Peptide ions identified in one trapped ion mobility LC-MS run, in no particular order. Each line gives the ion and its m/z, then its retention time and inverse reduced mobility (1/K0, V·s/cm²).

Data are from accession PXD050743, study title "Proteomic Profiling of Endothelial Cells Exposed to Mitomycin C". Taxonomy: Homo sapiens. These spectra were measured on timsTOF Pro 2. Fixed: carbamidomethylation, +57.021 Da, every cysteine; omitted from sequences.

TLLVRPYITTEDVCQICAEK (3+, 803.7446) RT 42.2 min; 1/K0 = 1.058
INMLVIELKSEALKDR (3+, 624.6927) RT 41.9 min; 1/K0 = 0.909
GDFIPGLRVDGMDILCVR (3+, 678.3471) RT 57.9 min; 1/K0 = 0.877
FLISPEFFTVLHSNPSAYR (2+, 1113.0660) RT 59.8 min; 1/K0 = 1.275
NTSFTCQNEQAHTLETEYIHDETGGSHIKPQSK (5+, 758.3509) RT 23.4 min; 1/K0 = 0.988
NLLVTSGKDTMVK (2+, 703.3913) RT 21.0 min; 1/K0 = 1.060
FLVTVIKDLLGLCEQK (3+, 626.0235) RT 62.2 min; 1/K0 = 0.907
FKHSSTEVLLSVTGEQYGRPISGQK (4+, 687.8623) RT 29.3 min; 1/K0 = 0.973
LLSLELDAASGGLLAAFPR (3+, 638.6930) RT 61.8 min; 1/K0 = 0.973
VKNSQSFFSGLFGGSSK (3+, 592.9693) RT 45.1 min; 1/K0 = 0.830
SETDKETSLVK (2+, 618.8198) RT 9.2 min; 1/K0 = 0.949
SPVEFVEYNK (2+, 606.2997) RT 25.6 min; 1/K0 = 0.907
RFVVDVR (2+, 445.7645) RT 17.7 min; 1/K0 = 0.833
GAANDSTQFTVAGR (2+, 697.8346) RT 15.9 min; 1/K0 = 0.971
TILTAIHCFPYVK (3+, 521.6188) RT 46.0 min; 1/K0 = 0.870
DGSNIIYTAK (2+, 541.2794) RT 17.2 min; 1/K0 = 0.858
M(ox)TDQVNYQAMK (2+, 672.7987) RT 13.4 min; 1/K0 = 0.964
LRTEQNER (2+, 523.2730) RT 2.7 min; 1/K0 = 0.858
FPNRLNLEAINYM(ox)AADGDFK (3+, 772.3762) RT 45.0 min; 1/K0 = 0.903
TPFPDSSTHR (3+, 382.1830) RT 10.0 min; 1/K0 = 0.711
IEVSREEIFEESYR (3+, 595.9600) RT 29.3 min; 1/K0 = 0.865
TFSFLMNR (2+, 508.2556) RT 39.7 min; 1/K0 = 0.849
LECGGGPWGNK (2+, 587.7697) RT 15.0 min; 1/K0 = 0.880
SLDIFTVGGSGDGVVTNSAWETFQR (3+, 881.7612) RT 58.2 min; 1/K0 = 1.077
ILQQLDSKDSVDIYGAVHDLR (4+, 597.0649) RT 41.5 min; 1/K0 = 0.884
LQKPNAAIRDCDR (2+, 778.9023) RT 8.8 min; 1/K0 = 1.038
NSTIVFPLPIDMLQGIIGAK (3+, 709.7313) RT 64.2 min; 1/K0 = 0.877
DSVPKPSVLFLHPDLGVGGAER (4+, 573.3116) RT 48.2 min; 1/K0 = 0.907
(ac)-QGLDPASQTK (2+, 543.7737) RT 10.3 min; 1/K0 = 0.877
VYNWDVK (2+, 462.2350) RT 20.2 min; 1/K0 = 0.819
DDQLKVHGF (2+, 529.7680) RT 21.6 min; 1/K0 = 0.848
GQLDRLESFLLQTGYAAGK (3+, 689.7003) RT 56.6 min; 1/K0 = 0.969
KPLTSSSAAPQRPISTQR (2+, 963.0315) RT 9.8 min; 1/K0 = 1.175
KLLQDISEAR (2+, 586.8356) RT 17.6 min; 1/K0 = 0.929
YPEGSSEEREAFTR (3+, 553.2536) RT 12.8 min; 1/K0 = 0.852
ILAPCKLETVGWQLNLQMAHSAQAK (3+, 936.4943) RT 49.6 min; 1/K0 = 1.153
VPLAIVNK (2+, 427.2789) RT 23.0 min; 1/K0 = 0.778
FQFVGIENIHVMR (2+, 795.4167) RT 48.0 min; 1/K0 = 1.113
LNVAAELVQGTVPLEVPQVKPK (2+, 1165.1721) RT 53.8 min; 1/K0 = 1.382
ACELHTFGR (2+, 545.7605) RT 12.6 min; 1/K0 = 0.901
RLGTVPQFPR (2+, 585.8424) RT 23.4 min; 1/K0 = 0.933
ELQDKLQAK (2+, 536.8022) RT 9.8 min; 1/K0 = 0.905
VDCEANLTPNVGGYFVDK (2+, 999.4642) RT 40.8 min; 1/K0 = 1.190
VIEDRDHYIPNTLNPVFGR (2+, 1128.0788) RT 37.2 min; 1/K0 = 1.260
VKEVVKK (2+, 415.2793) RT 0.1 min; 1/K0 = 0.766
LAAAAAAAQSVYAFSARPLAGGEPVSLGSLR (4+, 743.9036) RT 55.6 min; 1/K0 = 1.049
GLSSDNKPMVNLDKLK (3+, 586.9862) RT 24.6 min; 1/K0 = 0.906
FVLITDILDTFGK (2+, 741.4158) RT 63.4 min; 1/K0 = 1.049
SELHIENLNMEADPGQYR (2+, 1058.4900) RT 33.4 min; 1/K0 = 1.182
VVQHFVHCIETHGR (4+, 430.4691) RT 12.9 min; 1/K0 = 0.744
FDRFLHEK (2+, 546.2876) RT 11.4 min; 1/K0 = 0.903
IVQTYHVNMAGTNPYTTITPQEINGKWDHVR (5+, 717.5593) RT 40.1 min; 1/K0 = 0.997
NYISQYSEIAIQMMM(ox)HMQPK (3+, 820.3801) RT 57.3 min; 1/K0 = 1.062
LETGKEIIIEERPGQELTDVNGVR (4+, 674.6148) RT 33.1 min; 1/K0 = 0.941
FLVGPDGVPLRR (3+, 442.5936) RT 32.6 min; 1/K0 = 0.778
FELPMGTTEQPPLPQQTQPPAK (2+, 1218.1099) RT 44.6 min; 1/K0 = 1.290
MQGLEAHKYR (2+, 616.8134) RT 8.3 min; 1/K0 = 0.968
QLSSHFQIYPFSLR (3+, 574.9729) RT 49.3 min; 1/K0 = 0.909
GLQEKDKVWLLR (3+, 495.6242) RT 27.3 min; 1/K0 = 0.829
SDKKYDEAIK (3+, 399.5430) RT 6.9 min; 1/K0 = 0.727
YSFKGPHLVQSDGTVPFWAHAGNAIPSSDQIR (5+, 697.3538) RT 45.3 min; 1/K0 = 1.001
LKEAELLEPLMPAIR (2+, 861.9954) RT 52.4 min; 1/K0 = 1.137
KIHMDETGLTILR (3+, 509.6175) RT 30.5 min; 1/K0 = 0.810
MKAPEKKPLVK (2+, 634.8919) RT 6.9 min; 1/K0 = 0.959
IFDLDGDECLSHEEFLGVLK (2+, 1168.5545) RT 56.0 min; 1/K0 = 1.373